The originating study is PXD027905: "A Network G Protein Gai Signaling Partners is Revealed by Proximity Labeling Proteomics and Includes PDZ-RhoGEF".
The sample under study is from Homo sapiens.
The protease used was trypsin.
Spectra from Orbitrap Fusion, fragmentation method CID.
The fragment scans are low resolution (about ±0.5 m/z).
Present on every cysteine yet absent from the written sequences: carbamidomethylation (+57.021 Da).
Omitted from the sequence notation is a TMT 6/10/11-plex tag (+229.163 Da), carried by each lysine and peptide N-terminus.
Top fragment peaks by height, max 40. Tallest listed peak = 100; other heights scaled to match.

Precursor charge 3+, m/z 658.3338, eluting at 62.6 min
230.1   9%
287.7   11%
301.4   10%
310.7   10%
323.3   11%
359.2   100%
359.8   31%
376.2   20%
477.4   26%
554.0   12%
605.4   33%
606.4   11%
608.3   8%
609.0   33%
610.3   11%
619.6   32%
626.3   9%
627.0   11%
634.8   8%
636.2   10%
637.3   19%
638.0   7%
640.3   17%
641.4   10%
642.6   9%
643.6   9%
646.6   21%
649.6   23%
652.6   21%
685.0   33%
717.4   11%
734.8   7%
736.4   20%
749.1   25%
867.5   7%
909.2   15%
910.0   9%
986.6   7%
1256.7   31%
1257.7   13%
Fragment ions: 376.2 [y1+ +K], 477.4 [y2+ +T], 605.4 [y3+ +Q], 736.4 [y4+ +M], 867.5 [y5+ +M], 1256.7 [y10+], 717.4 [b4+], 359.2 [b4++], 554.0 [b9++], 619.6 [b10++ +M], 685.0 [b11++ +M], 749.1 [b12++ +Q], 610.3 [b10-H2O++], 652.6 [p-H2O+++], 606.4 [y3+ 13C], 1257.7 [y10+ 13C]
Candidates:
1. RSEN(+0.98)GSGSTMMQTK [tentative]